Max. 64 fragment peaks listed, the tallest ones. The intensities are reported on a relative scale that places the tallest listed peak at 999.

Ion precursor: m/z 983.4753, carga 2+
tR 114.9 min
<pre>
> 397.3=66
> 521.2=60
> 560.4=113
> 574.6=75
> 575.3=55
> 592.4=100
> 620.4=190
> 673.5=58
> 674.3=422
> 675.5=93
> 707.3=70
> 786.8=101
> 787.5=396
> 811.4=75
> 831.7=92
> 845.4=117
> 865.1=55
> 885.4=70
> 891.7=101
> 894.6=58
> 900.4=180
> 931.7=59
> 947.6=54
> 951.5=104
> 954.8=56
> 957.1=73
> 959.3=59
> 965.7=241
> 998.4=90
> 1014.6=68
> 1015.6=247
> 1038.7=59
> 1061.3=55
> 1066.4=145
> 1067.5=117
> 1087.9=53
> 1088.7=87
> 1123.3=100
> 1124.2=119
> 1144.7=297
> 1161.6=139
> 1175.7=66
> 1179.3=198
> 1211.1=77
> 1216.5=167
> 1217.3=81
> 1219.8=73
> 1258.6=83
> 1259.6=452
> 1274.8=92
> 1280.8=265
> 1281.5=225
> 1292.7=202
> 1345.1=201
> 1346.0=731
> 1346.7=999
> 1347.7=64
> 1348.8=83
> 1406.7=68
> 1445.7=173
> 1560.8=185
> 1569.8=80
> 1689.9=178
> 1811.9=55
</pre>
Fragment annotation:
ion	m/z
y3	397.3
b4	521.2
y4	560.4
a5	592.4
b5	620.4
y5	674.3
y5 13C	675.5
b6	707.3
y6	787.5
y14++	845.4
y7	900.4
b8	951.5
y8	1015.6
b9	1066.4
b9 13C	1067.5
y9	1144.7
b10-H2O	1161.6
y10	1259.6
b11	1292.7
y11	1346.7
y11 13C	1347.7
b12	1406.7
y12	1445.7
y13	1560.8
b13	1569.8
y14	1689.9
b15	1811.9
Ranking:
  YLEDVSDEDIINYEIK[+8.0142] 0.99
Mods: a heavy SILAC label on K16 | Molecular formula: C81[13C]6H132N16[15N]2O33 | Calculated monoisotopic mass: 1964.9346 Da | Intensity explained: 56% | Order taken from the database: Y1-L2, E14-I15

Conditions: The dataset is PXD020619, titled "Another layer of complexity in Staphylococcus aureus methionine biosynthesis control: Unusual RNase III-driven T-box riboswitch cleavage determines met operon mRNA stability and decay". Taxon: Staphylococcus aureus subsp. aureus str. Newman. Digestion protease: trypsin. Fragmentation method: CID. The fragment scans are low resolution (about ±0.5 m/z).